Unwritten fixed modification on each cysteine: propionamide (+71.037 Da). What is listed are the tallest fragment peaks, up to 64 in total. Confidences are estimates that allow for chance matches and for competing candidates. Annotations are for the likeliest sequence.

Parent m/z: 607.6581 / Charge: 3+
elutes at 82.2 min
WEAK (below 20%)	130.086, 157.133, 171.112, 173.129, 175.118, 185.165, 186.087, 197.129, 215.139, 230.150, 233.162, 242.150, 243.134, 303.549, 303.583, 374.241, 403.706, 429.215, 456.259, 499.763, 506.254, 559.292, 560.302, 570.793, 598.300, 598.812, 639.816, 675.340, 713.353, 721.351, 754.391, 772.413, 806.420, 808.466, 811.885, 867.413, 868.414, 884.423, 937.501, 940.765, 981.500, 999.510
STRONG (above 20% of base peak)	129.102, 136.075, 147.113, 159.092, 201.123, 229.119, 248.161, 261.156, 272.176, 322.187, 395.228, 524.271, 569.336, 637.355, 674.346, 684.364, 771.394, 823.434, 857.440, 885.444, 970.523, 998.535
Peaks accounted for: 147.113 is y1 | 248.161 is y2 | 395.228 is y3 | 524.271 is y4 | 637.355 is y5 | 823.434 is y6 | 456.259 is b4 | 569.336 is b5 | 684.364 is b6 | 771.394 is b7 | 885.444 is b8 | 998.535 is b9 | 499.763 is b9^2 | 129.102 is y1-H2O | 130.086 is y1-NH3 | 230.150 is y2-H2O | 506.254 is y4-H2O | 806.420 is y6-NH3 | 403.706 is y6-NH3^2 | 560.302 is y9-H2O^2 | 674.346 is y11-H2O^2 | 868.414 is b8-NH3 | 981.500 is b9-NH3 | 171.112 is GL internal | 201.123 is LD-CO internal | 215.139 is IE-CO internal | 229.119 is LD internal | 243.134 is IE internal | 429.215 is WIE internal | 159.092 is Imm-W
Proposed peptides:
* RIEGLDSNIWIEFTK	0.99
Modifications: none
Formula: C83H129N21O25
Theoretical neutral mass: 1819.9468 Da
Precursor neutral mass: 1819.952 Da
Stretches of unproven order: R1-G4

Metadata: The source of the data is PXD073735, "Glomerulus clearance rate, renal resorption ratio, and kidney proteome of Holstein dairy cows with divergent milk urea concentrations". This one is from Bos taurus. Conditions of this sample: strain: German Holstein; material: kidney cortex and medulla; medium: total mixed ration, 15% crude protein. Digestion: trypsin. The instrument used was Q Exactive HF.